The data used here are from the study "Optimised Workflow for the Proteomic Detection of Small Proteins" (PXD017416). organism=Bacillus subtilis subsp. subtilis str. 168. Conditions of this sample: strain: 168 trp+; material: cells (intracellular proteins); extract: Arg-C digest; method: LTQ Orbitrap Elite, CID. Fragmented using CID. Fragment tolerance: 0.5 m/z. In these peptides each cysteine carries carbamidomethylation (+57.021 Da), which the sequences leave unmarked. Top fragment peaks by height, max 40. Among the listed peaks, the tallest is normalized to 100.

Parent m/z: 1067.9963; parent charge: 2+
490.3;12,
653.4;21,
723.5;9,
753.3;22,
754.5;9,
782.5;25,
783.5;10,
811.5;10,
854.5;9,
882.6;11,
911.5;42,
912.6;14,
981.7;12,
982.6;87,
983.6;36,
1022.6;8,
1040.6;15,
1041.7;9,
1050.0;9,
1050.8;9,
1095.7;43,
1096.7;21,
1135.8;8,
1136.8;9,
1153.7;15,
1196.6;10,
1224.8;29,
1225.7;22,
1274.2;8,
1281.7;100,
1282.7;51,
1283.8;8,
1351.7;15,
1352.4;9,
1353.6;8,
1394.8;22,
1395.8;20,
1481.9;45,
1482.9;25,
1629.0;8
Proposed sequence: YLDDFSLGEIAEEYEVSR
P(correct): 99%
Modifications: none
Formula: C95H139N21O35
Calculated monoisotopic mass: 2133.9742 Da
Precursor mass error: +1.8 ppm
Bond coverage: 8 of 17
Species: Bacillus subtilis
Neutral mass: 2133.978 Da
Ions assigned:
mz,ion
653.4,y5
782.5,y6
982.6,y8
1095.7,y9
1281.7,y11
1394.8,y12
1481.9,y13
1629.0,y14
854.5,b7
1040.6,b9
1153.7,b10
1353.6,b12
723.5,b6-H2O
1022.6,b9-H2O
1135.8,b10-H2O
490.3,y4 or b4-NH3
911.5,y7 or b8
1224.8,y10 or b11
783.5,y6 M+1
983.6,y8 M+1
1041.7,b9 M+1
1096.7,y9 M+1
1282.7,y11 M+1
1395.8,y12 M+1